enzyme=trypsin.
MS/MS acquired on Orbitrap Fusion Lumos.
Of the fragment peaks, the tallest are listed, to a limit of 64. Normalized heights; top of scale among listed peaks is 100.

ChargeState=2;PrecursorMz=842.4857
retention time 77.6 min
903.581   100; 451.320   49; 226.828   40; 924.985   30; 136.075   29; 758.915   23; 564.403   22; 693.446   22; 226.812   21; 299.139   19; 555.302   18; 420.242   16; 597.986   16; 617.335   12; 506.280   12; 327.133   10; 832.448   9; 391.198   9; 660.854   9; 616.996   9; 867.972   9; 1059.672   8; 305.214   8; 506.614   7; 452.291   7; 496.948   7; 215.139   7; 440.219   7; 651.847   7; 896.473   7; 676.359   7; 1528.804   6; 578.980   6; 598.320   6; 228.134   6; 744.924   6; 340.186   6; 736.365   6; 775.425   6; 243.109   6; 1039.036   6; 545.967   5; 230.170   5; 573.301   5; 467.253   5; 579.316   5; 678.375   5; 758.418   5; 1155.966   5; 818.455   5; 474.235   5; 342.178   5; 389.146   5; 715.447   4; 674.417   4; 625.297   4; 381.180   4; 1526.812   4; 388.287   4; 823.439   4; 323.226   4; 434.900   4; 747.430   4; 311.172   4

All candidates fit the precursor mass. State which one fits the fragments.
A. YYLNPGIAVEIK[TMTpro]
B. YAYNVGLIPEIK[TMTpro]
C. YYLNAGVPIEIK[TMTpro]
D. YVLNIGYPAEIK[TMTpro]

Answer C: YYLNAGVPIEIK[TMTpro]. In terms of matched b and y ions, the counts are 5 for A, 4 for B, 8 for C and 4 for D.

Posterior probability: 99%
Interpreted peaks:
ion	m/z
y1 +K[TMTpro]	451.32
y2 +I	564.40
y3 +E	693.45
y5 +PI	903.58
y7 +GV	1059.67
b2 +YY	327.13
b3 +L	440.22
b5 +NA	625.30
a2	299.14
internal AGV	228.13
internal NAG	243.11
internal PIE	340.19
internal NAGV	342.18
internal YLN	391.20
Imm-Y	136.08
tag ion	305.21